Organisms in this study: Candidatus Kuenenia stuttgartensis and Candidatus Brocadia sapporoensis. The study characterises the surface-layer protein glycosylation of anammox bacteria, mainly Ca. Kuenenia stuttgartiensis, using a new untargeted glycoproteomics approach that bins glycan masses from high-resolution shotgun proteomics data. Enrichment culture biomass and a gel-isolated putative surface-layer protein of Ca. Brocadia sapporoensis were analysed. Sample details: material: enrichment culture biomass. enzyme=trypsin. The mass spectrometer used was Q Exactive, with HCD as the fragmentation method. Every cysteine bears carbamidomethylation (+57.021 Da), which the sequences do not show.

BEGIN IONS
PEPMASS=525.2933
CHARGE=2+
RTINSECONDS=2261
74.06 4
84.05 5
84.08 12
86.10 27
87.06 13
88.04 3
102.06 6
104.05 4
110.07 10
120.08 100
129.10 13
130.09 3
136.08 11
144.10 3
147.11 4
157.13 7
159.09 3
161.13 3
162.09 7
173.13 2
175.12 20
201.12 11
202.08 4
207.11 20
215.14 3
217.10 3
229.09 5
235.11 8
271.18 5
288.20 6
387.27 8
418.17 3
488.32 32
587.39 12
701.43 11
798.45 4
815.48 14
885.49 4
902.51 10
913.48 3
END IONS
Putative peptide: FSNNVTVIR - near certain
Chemical formula: C46H76N14O14
Calculated mass: 1048.5665 Da
Precursor error: +5.2 ppm
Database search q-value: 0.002
Cleavage: one end was not made by the enzyme
Stretches of unproven order: none
Ions assigned: {"y1": 175.12, "y2": 288.20, "y3": 387.27, "y4": 488.32, "y5": 587.39, "y6": 701.43, "y7": 815.48, "y8": 902.51, "b2": 235.11, "y2-NH3": 271.18, "y7-NH3": 798.45, "y8-NH3": 885.49, "b2-H2O": 217.10, "a2": 207.11, "int(VT-CO)": 173.13, "int(VT)": 201.12, "int(SN)": 202.08, "int(NN)": 229.09, "Imm-T": 74.06, "Imm-L/I": 86.10, "Imm-N": 87.06, "Imm-F": 120.08}